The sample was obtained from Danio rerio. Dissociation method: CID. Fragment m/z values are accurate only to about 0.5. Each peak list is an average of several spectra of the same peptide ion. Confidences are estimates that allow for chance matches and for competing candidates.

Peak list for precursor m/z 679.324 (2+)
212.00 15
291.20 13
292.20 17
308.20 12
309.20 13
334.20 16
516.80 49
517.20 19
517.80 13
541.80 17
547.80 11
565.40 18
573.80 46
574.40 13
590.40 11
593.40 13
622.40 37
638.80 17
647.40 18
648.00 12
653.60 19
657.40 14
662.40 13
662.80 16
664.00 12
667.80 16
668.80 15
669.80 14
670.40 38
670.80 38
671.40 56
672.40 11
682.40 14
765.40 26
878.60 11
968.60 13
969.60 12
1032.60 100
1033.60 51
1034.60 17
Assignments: 765.40 y6, 878.60 y7 +L, 1032.60 y9 +PG, 516.80 y9(2+), 573.80 y10(2+) +N, 622.40 y11(2+) +P, 212.00 b2 +NP, 593.40 b6, 308.20 b3-H2O, 309.20 b3-NH3, 670.80 prec-H2O(2+), 1033.60 y9 isotope
Possible identities: {"NPNPGLNDM[Oxidation]LEK": "secure, 99%"}
Molecular formula: C56H92N16O21S
Calculated monoisotopic mass: 1356.6344 Da
Intensity explained: 46%